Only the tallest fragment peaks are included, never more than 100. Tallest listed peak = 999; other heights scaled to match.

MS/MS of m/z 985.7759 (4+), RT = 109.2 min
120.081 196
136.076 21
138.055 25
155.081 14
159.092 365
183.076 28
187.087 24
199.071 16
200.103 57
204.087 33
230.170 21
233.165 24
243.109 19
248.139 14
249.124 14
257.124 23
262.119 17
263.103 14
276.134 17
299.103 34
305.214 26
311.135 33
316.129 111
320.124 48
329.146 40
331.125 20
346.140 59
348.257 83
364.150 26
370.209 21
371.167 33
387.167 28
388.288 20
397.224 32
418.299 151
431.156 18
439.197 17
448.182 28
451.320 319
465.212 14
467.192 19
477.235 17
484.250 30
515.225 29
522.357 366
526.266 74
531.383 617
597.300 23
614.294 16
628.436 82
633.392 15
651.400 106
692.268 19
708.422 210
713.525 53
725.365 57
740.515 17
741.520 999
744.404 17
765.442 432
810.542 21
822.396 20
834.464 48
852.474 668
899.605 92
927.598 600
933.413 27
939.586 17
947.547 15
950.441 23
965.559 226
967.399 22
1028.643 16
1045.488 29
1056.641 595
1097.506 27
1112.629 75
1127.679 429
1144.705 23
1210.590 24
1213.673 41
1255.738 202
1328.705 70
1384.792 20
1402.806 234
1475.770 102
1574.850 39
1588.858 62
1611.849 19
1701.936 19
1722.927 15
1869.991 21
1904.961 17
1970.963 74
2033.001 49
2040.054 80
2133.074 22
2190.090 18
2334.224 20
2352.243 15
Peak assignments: 451.32 y1, 522.36 y2, 651.40 y3, 708.42 y4, 765.44 y5, 852.47 y6, 965.56 y7, 1112.63 y8, 1213.67 y9, 1328.71 y10, 1475.77 y11, 1588.86 y12, 1701.94 y13, 418.30 b1, 531.38 b2, 628.44 b3, 741.52 b4, 927.60 b5, 1056.64 b6, 1127.68 b7, 1255.74 b8, 1402.81 b9, 1574.85 b11, 2040.05 b15, 2352.24 b18, 633.39 y3-H2O, 834.46 y6-H2O, 947.55 y7-H2O, 1384.79 b9-H2O, 2334.22 b18-H2O, 713.53 a4, 899.61 a5, 1028.64 a6, 200.10 AQ internal, 243.11 NGA internal, 248.14 QF-CO internal, 249.12 TF internal, 257.12 GAQ internal, 262.12 FN internal, 263.10 DF internal, 276.13 QF internal, 311.14 EAQ-H2O internal, 316.13 WE internal, 320.12 FGD internal, 329.15 EAQ internal, 331.13 SGGE internal, 346.14 FDT-H2O internal, 364.15 FDT internal, 370.21 GAQI internal, 371.17 NGAQ internal, 387.17 WEA internal, 397.22 PLW internal, 448.18 QFGD internal, 467.19 FGDF internal, 477.24 IFDT internal, 515.23 WEAQ internal, 526.27 PLWE internal, 597.30 PLWEA internal, 725.37 PLWEAQ internal, 120.08 Imm-F, 159.09 Imm-W, 305.21 cleaved tag
Suggested sequence: [TMTpro]-LLPLWEAQFGDFFNGAQIIFDTFISGGEAK[TMTpro]
Probability: 99%
Competing matches: none close
Mods: a TMTpro tag on the N-terminus and a TMTpro tag on K30
Formula: C175[13C]14H277N37[15N]4O50
Matched intensity: 90%
Taxon: Rattus norvegicus
Measured neutral mass: 3939.074 Da
Stretches of unproven order: G10-D11, F12-G15, A16-Q17

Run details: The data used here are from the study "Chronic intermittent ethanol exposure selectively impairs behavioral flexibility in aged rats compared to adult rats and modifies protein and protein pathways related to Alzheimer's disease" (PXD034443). organism=Rattus norvegicus. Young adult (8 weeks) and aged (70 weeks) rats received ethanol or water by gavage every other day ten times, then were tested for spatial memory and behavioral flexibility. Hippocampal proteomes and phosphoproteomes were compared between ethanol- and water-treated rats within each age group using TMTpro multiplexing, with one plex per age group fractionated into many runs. Sample conditions: material: hippocampus; time: aged (70 weeks old at start); tmt mix: ethanol gavage and water gavage rats; fraction: 1. The digest was prepared with trypsin. Instrument of acquisition: Q Exactive HF.